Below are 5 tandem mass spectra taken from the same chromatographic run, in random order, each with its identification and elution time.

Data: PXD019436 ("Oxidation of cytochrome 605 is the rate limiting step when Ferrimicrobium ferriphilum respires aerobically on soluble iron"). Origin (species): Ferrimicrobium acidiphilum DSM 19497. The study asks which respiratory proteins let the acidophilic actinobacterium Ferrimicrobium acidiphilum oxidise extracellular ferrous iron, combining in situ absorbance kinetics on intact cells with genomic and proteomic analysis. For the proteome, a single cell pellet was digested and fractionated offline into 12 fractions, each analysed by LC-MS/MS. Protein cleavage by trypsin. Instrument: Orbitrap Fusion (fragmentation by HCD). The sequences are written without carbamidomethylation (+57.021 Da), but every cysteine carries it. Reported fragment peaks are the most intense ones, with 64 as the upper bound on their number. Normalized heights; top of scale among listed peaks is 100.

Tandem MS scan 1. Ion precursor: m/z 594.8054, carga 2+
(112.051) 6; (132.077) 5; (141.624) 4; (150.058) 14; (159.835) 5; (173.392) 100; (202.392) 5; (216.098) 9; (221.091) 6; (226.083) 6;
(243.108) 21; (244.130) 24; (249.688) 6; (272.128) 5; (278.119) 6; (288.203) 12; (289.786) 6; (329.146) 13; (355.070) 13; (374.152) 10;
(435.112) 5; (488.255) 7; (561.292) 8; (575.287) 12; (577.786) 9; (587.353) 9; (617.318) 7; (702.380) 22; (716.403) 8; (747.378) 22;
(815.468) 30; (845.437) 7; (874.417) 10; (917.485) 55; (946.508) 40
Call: NQMLDLADLR - firm, 99%
Assigned peaks:
(112.051) 6 n/a; (132.077) 5 n/a; (141.624) 4 n/a; (150.058) 14 n/a; (159.835) 5 n/a; (173.392) 100 n/a; (202.392) 5 n/a; (216.098) 9 n/a; (221.091) 6 n/a; (226.083) 6 b2-NH3+;
(243.108) 21 b2+; (244.130) 24 n/a; (249.688) 6 n/a; (272.128) 5 n/a; (278.119) 6 n/a; (288.203) 12 y2+; (289.786) 6 n/a; (329.146) 13 n/a; (355.070) 13 n/a; (374.152) 10 b3+;
(435.112) 5 n/a; (488.255) 7 n/a; (561.292) 8 n/a; (575.287) 12 n/a; (577.786) 9 n/a; (587.353) 9 y5+; (617.318) 7 n/a; (702.380) 22 y6+; (716.403) 8 n/a; (747.378) 22 n/a;
(815.468) 30 y7+; (845.437) 7 n/a; (874.417) 10 n/a; (917.485) 55 n/a; (946.508) 40 y8+
tR = 35.0 min

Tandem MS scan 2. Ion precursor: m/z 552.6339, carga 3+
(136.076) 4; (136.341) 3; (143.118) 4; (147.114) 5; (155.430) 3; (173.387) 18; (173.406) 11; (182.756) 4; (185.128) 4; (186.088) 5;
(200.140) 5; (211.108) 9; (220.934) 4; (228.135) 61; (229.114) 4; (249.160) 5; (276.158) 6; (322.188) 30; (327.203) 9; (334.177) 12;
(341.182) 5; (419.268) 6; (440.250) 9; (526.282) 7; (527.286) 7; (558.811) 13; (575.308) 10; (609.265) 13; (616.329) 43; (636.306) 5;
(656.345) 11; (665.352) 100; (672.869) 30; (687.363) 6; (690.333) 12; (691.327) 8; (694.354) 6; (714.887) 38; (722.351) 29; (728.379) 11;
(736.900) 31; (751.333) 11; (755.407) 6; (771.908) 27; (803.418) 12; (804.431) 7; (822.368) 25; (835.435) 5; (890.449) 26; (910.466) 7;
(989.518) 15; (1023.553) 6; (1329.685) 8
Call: INVPDKVSLDGLEEK - firm, 99%
Assigned peaks:
(136.076) 4 n/a; (136.341) 3 n/a; (143.118) 4 n/a; (147.114) 5 y1+; (155.430) 3 n/a; (173.387) 18 n/a; (173.406) 11 n/a; (182.756) 4 n/a; (185.128) 4 n/a; (186.088) 5 n/a;
(200.140) 5 a2+; (211.108) 9 b2-NH3+; (220.934) 4 n/a; (228.135) 61 b2+; (229.114) 4 n/a; (249.160) 5 n/a; (276.158) 6 y2+; (322.188) 30 n/a; (327.203) 9 b3+; (334.177) 12 n/a;
(341.182) 5 int(PDK); (419.268) 6 n/a; (440.250) 9 int(VPDK); (526.282) 7 n/a; (527.286) 7 int(PDKVS); (558.811) 13 n/a; (575.308) 10 y5+; (609.265) 13 n/a; (616.329) 43 n/a; (636.306) 5 n/a;
(656.345) 11 y12-H2O++; (665.352) 100 y12++; (672.869) 30 n/a; (687.363) 6 n/a; (690.333) 12 y6+; (691.327) 8 n/a; (694.354) 6 n/a; (714.887) 38 y13++; (722.351) 29 n/a; (728.379) 11 n/a;
(736.900) 31 n/a; (751.333) 11 n/a; (755.407) 6 n/a; (771.908) 27 y14++; (803.418) 12 y7+; (804.431) 7 n/a; (822.368) 25 n/a; (835.435) 5 n/a; (890.449) 26 y8+; (910.466) 7 n/a;
(989.518) 15 y9+; (1023.553) 6 n/a; (1329.685) 8 y12+
tR = 30.5 min

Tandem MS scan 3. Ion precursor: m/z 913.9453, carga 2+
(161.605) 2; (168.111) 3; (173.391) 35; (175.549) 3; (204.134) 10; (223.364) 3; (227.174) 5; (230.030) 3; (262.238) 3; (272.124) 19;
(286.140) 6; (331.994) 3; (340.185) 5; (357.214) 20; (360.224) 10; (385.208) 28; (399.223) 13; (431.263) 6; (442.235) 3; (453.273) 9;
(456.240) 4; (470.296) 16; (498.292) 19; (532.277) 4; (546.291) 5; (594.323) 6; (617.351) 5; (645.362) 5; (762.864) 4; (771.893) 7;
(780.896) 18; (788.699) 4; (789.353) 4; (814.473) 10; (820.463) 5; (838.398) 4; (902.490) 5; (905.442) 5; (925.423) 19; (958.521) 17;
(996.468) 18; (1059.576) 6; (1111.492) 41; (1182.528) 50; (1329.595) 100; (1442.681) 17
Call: VGDLIFADASEDYAGVGK - firm, 99%
Assigned peaks:
(161.605) 2 n/a; (168.111) 3 n/a; (173.391) 35 n/a; (175.549) 3 n/a; (204.134) 10 y2+; (223.364) 3 n/a; (227.174) 5 int(LI); (230.030) 3 n/a; (262.238) 3 n/a; (272.124) 19 b3+;
(286.140) 6 int(GDL); (331.994) 3 n/a; (340.185) 5 n/a; (357.214) 20 a4+; (360.224) 10 y4+; (385.208) 28 b4+; (399.223) 13 int(GDLI); (431.263) 6 y5+; (442.235) 3 n/a; (453.273) 9 n/a;
(456.240) 4 n/a; (470.296) 16 a5+; (498.292) 19 b5+; (532.277) 4 n/a; (546.291) 5 n/a; (594.323) 6 y6+; (617.351) 5 n/a; (645.362) 5 b6+; (762.864) 4 n/a; (771.893) 7 n/a;
(780.896) 18 n/a; (788.699) 4 n/a; (789.353) 4 n/a; (814.473) 10 n/a; (820.463) 5 n/a; (838.398) 4 y8+; (902.490) 5 n/a; (905.442) 5 n/a; (925.423) 19 y9+; (958.521) 17 n/a;
(996.468) 18 y10+; (1059.576) 6 n/a; (1111.492) 41 y11+; (1182.528) 50 y12+; (1329.595) 100 y13+; (1442.681) 17 y14+
tR = 37.2 min

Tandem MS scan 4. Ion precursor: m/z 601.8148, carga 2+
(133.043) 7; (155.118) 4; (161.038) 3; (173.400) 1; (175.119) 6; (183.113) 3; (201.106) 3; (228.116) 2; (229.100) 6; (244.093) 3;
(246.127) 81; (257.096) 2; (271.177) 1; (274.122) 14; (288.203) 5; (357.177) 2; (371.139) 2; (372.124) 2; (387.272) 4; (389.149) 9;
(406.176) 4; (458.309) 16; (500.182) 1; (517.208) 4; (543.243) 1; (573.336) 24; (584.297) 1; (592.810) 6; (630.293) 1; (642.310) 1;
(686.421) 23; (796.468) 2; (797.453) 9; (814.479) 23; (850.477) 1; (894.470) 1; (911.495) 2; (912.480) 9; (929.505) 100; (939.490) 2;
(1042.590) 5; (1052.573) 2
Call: CIDQLDAVIR - firm, 99%
Assigned peaks:
(133.043) 7 a1+; (155.118) 4 n/a; (161.038) 3 n/a; (173.400) 1 n/a; (175.119) 6 y1+; (183.113) 3 n/a; (201.106) 3 n/a; (228.116) 2 n/a; (229.100) 6 n/a; (244.093) 3 int(DQ);
(246.127) 81 a2+; (257.096) 2 n/a; (271.177) 1 y2-NH3+; (274.122) 14 b2+; (288.203) 5 y2+; (357.177) 2 int(IDQ); (371.139) 2 b3-H2O+; (372.124) 2 n/a; (387.272) 4 y3+; (389.149) 9 b3+;
(406.176) 4 n/a; (458.309) 16 y4+; (500.182) 1 b4-NH3+; (517.208) 4 b4+; (543.243) 1 n/a; (573.336) 24 y5+; (584.297) 1 n/a; (592.810) 6 precursor-H2O++; (630.293) 1 b5+; (642.310) 1 n/a;
(686.421) 23 y6+; (796.468) 2 y7-H2O+; (797.453) 9 y7-NH3+; (814.479) 23 y7+; (850.477) 1 n/a; (894.470) 1 n/a; (911.495) 2 y8-H2O+; (912.480) 9 y8-NH3+; (929.505) 100 y8+; (939.490) 2 n/a;
(1042.590) 5 y9+; (1052.573) 2 n/a
tR = 31.4 min

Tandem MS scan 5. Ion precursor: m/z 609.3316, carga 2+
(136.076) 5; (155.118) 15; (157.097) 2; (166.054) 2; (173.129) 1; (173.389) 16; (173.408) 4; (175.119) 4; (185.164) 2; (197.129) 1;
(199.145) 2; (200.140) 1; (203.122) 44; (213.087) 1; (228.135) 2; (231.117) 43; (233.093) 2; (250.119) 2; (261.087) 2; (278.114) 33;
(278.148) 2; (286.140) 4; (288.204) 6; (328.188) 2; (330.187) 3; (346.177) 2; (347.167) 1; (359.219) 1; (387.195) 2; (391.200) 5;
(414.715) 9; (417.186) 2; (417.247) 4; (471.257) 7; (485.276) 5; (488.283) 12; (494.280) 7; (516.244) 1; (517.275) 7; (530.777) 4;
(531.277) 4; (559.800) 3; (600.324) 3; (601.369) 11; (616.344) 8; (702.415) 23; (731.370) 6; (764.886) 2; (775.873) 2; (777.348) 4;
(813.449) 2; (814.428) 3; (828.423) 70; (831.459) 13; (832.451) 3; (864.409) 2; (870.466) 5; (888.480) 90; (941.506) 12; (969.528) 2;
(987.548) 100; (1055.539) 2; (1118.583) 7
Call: VMVGETLAEIR - firm, 99%
Assigned peaks:
(136.076) 5 n/a; (155.118) 15 n/a; (157.097) 2 int(VG); (166.054) 2 n/a; (173.129) 1 n/a; (173.389) 16 n/a; (173.408) 4 n/a; (175.119) 4 y1+; (185.164) 2 n/a; (197.129) 1 n/a;
(199.145) 2 n/a; (200.140) 1 n/a; (203.122) 44 a2+; (213.087) 1 n/a; (228.135) 2 n/a; (231.117) 43 b2+; (233.093) 2 n/a; (250.119) 2 n/a; (261.087) 2 n/a; (278.114) 33 n/a;
(278.148) 2 n/a; (286.140) 4 int(VGE); (288.204) 6 y2+; (328.188) 2 n/a; (330.187) 3 b3+; (346.177) 2 n/a; (347.167) 1 n/a; (359.219) 1 n/a; (387.195) 2 n/a; (391.200) 5 n/a;
(414.715) 9 n/a; (417.186) 2 n/a; (417.247) 4 y3+; (471.257) 7 y4-NH3+; (485.276) 5 y9-H2O++; (488.283) 12 y4+; (494.280) 7 y9++; (516.244) 1 n/a; (517.275) 7 n/a; (530.777) 4 n/a;
(531.277) 4 n/a; (559.800) 3 y10++; (600.324) 3 precursor-H2O++; (601.369) 11 y5+; (616.344) 8 n/a; (702.415) 23 y6+; (731.370) 6 n/a; (764.886) 2 n/a; (775.873) 2 n/a; (777.348) 4 n/a;
(813.449) 2 y7-H2O+; (814.428) 3 y7-NH3+; (828.423) 70 n/a; (831.459) 13 y7+; (832.451) 3 n/a; (864.409) 2 n/a; (870.466) 5 y8-H2O+; (888.480) 90 y8+; (941.506) 12 n/a; (969.528) 2 n/a;
(987.548) 100 y9+; (1055.539) 2 n/a; (1118.583) 7 y10+
tR = 31.6 min